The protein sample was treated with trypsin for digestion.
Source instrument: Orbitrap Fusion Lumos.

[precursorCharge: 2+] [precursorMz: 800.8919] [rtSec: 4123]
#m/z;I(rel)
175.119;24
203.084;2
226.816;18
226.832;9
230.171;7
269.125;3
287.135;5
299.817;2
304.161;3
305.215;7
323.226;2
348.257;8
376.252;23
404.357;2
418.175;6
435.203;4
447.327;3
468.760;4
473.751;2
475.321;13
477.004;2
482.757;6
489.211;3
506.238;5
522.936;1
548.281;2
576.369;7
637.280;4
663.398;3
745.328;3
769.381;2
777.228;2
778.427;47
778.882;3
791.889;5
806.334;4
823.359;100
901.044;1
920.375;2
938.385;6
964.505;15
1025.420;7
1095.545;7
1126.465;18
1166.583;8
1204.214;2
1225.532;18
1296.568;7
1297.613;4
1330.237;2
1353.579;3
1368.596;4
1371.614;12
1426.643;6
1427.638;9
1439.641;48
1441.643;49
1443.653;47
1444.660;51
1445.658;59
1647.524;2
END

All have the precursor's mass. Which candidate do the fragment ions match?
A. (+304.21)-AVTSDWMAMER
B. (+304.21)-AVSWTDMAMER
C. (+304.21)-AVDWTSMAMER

Option A.

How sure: confident, 99%
Fragment annotation: 823.359 y_6; 778.427 b_5; 175.119 y_1; 376.252 b_1; 1126.465 y_9; 1225.532 y_10; 964.505 b_6; 475.321 b_2; 1166.583 b_8; 348.257 a_1; 576.369 b_3; 1025.420 y_8; 1095.545 b_7; 305.215 cleaved tag; 418.175 y_3-NH3; 938.385 y_7; 791.889 precursor-H2O++; 287.135 y_2-NH3; 506.238 y_4; 637.280 y_5; 1297.613 b_9; 806.334 y_6-NH3; 435.203 y_3; 447.327 a_2; 489.211 y_4-NH3; 663.398 b_4; 304.161 y_2; 203.084 int(MA); 920.375 y_7-H2O